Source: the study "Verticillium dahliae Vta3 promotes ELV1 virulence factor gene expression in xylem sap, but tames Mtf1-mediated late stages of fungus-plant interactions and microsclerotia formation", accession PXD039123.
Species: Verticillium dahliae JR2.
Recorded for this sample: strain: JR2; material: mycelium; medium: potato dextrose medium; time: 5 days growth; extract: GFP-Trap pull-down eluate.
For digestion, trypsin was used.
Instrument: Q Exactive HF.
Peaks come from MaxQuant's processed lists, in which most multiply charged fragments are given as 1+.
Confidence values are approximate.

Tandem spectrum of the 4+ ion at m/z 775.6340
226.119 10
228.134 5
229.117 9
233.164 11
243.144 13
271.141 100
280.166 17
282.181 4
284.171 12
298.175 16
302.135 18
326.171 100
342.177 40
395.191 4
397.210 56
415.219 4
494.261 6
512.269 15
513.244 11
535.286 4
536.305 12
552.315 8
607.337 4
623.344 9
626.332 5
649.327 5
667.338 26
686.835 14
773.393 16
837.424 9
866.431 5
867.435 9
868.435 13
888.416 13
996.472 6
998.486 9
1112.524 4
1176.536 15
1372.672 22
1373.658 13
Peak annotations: 228.13 = internal GVA, 229.12 = internal LD, 243.14 = a3, 271.14 = b3, 280.17 = internal PIS-H2O, 282.18 = internal APL, 284.17 = y2, 298.18 = internal PIS, 302.14 = internal SVD, 326.17 = internal PLD, 342.18 = b4, 397.21 = internal APLD, 415.22 = internal ISVD, 512.27 = internal PISVD, 513.24 = y4, 536.31 = internal PLDPI, 552.32 = b6, 623.34 = internal PLDPIS, 626.33 = y5, 649.33 = b7-H2O, 667.34 = b7, 686.84 = y11(2+), 773.39 = y6, 888.42 = y7, 998.49 = y8-H2O, 1176.54 = y9, 1372.67 = y11
Best candidate: [+57.0215]-GGVAPLDPISVDLFSSDPVC[+57.0215]KDFLDNHK, low, 40%; or something unlisted, low, 60%